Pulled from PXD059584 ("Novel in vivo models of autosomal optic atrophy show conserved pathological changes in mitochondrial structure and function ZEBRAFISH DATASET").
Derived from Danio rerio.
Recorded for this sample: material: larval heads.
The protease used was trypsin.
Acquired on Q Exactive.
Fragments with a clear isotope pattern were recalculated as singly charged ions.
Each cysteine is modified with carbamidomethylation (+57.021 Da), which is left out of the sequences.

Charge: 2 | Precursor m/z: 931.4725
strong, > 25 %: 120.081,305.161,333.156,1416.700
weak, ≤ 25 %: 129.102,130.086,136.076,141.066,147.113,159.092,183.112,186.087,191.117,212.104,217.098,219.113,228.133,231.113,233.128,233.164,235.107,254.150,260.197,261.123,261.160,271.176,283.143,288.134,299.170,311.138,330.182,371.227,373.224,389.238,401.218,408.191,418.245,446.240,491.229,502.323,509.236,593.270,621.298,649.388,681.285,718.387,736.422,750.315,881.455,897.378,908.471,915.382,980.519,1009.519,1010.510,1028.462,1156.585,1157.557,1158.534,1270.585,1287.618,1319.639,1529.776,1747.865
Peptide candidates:
1. GGAFIPYFTGDSFLELK (confidence 0.99)
Mods: none
Calculated monoisotopic mass: 1860.9298 Da
Precursor error: +0.3 ppm
Matched intensity: 78%
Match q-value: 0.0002
Stretches of unproven order: G1-A3, G10-D11
Peak assignments:
F immonium	120.081
y1-H2O	129.102
y1-NH3	130.086
Y immonium	136.076
y1	147.113
b3	186.087
internal AF-CO	191.117
internal SF-H2O	217.098
internal AF	219.113
internal PY-CO	233.128
internal FI-CO	233.164
internal SF	235.107
y2	260.197
internal PY	261.123
internal FI	261.160
internal YF-CO	283.143
a4	305.161
internal YF	311.138
b4	333.156
y3-H2O	371.227
y3	389.238
internal PYF	408.191
a5	418.245
b5	446.240
y4	502.323
internal PYFT	509.236
y5	649.388
internal PYFTGD	681.285
y6	736.422
y8	908.471
y9	1009.519
y10	1156.585
y11	1319.639
y12	1416.700
y13	1529.776